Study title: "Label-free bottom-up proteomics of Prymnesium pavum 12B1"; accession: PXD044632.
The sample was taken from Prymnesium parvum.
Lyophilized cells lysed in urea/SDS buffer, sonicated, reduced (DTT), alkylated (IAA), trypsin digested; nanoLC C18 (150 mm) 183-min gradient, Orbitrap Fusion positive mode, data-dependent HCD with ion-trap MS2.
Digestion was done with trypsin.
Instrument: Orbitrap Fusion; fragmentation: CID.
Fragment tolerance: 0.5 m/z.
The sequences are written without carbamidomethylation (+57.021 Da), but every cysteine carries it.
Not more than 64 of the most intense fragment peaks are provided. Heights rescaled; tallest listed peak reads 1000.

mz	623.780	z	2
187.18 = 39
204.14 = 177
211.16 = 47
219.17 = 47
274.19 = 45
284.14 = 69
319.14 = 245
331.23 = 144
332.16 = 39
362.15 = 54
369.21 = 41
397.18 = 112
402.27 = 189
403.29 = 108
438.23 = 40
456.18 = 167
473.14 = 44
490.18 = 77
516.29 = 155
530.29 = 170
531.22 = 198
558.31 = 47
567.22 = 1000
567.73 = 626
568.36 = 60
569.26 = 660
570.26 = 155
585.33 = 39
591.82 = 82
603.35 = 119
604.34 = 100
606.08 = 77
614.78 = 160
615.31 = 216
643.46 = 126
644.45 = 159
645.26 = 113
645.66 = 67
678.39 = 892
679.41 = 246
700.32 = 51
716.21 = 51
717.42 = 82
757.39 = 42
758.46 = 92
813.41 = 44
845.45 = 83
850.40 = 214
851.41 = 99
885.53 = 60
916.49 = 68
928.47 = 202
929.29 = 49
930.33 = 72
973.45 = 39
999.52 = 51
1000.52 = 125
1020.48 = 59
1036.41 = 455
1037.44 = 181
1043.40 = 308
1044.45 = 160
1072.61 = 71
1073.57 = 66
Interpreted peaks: y2 (204.14) | y3 (319.14) | y6 (678.39) | y8 (850.40) | y9++ (490.18) | y10 (1036.41) | y11++ (567.22) | b2 (211.16) | b4 (397.18) | b6 (569.26) | b8 (813.41) | b9 (928.47) | b10 (1043.40) | y2-NH3 (187.18) | a4 (369.21) | parent-H2O++ (614.78) | b6 13C (570.26) | y6 13C (679.41) | y8 13C (851.41) | b9 13C (929.29) | y10 13C (1037.44) | b10 13C (1044.45)
Top candidate: LPGEGDPFDDGK, probability 0.99
Elemental formula: C54H79N13O21 | Monoisotopic mass: 1245.5513 Da | Explained intensity: 56% | Backbone bonds with an ion: 8 of 11 | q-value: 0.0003 | Source protein: Uncharacterized protein (AB1Y20_001293, A0AB34KC49) | Location: 38-49 | Taxon: Prymnesium parvum